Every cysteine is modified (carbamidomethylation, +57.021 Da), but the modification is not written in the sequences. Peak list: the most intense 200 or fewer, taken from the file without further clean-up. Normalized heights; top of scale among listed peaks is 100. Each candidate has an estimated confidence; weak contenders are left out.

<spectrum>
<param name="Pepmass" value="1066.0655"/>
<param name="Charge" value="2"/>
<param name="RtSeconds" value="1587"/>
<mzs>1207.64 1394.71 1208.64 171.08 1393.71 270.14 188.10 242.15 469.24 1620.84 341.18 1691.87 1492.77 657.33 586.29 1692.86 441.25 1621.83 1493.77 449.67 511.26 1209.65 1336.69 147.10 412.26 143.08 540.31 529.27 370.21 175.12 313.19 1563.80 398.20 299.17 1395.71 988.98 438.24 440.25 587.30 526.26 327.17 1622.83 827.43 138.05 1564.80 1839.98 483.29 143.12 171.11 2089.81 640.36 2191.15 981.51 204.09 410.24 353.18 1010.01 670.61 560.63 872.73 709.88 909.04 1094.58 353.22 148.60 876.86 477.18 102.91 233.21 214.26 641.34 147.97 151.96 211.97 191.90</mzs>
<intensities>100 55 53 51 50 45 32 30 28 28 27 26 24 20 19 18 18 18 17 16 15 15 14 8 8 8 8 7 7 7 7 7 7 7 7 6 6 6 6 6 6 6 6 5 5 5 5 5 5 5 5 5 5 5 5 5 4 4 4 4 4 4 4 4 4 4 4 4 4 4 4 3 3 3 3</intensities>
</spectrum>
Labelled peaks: {"175.12": "y1", "529.27": "y5", "586.29": "y6", "657.33": "y7", "827.43": "y9", "1094.58": "y12", "1207.64": "y13", "1336.69": "y14", "1393.71": "y15", "1492.77": "y16", "1563.80": "y17", "1620.84": "y18", "1691.87": "y19", "171.11": "b2", "341.18": "b4", "440.25": "b5", "143.12": "a2", "313.19": "a4", "412.26": "a5", "143.08": "internal P(+15.99)G-CO", "171.08": "internal P(+15.99)G", "242.15": "internal GIA", "270.14": "internal P(+15.99)GV", "299.17": "internal VAGA", "398.20": "internal P(+15.99)GVAG", "438.24": "internal P(+15.99)GPLG", "469.24": "internal P(+15.99)GVAGA", "587.30": "y6 13C", "1208.64": "y13 13C", "1209.65": "y13 13C2", "1394.71": "y15 13C", "1395.71": "y15 13C2", "1493.77": "y16 13C", "1564.80": "y17 13C", "1621.83": "y18 13C", "1622.83": "y18 13C2"}
Proposed peptide: GLP(+15.99)GVAGAVGEP(+15.99)GPLGIAGP(+15.99)P(+15.99)GAR
Certainty: likely, 70%

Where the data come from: The material is from Homo sapiens. Sample conditions: material: normal palmar fascia explant tissue; clinical group: normal (carpal tunnel surgery control). The proteins were cleaved with trypsin. The instrument was Q Exactive.